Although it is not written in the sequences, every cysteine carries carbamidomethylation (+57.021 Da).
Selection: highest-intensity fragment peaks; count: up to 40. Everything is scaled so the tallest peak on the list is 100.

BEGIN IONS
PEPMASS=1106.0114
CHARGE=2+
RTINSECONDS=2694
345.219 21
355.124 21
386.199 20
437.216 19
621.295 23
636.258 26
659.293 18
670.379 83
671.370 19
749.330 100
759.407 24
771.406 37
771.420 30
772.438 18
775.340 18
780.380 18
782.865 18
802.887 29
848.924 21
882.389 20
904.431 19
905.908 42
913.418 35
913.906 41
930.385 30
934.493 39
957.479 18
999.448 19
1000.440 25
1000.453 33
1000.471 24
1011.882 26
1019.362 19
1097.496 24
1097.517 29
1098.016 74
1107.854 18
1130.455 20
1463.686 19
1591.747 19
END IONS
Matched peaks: 345.22 (y3); 670.38 (y6); 771.42 (y7); 934.49 (y8); 1591.75 (y14); 749.33 (b6); 1097.50 (precursor-NH3++)
Rank 1: VIYEDEPDNAMYTPDLTPK
P(correct): 90%
Mods: none
Elemental formula: C98H147N21O35S
Precursor mass error: -0.3 ppm
Species: Candidatus Lokiarchaeum
Measured neutral mass: 2210.008 Da

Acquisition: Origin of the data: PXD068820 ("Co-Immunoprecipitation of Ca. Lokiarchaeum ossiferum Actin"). The sample was sourced from Candidatus Lokiarchaeum ossiferum. Experimental condition: material: formaldehyde-crosslinked cell lysate; treatment: anti-Lokiactin antibody pull-down; extract: immunoprecipitation, on-bead digest. enzyme=trypsin. The spectra were recorded on timsTOF HT.